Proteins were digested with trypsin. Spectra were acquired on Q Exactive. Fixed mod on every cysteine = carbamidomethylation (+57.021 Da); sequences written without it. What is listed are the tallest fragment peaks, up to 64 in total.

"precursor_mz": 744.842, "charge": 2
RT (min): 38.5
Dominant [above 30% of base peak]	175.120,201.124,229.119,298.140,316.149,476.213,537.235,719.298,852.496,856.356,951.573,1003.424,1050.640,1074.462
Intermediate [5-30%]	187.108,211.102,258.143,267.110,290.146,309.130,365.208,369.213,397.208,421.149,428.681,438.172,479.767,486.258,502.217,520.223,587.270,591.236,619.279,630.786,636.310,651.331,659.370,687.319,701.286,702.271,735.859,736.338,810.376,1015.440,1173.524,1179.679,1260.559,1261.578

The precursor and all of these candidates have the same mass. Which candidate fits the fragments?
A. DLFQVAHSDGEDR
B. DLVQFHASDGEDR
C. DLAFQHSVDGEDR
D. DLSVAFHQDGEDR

The answer is D.

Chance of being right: 99%
Ion assignments: 175.120 y1; 187.108 int SV; 201.124 a2; 229.119 b2; 258.143 int SVA; 290.146 y2; 298.140 b3-H2O; 316.149 b3; 397.208 b4-H2O; 428.681 y7++; 438.172 int HQDG; 476.213 y4; 486.258 b5; 502.217 y8++; 587.270 y10++; 591.236 y5; 630.786 y11++; 687.319 y12++; 701.286 y6-H2O; 702.271 y6-NH3; 719.298 y6; 856.356 y7; 1003.424 y8; 1074.462 y9; 1173.524 y10; 1260.559 y11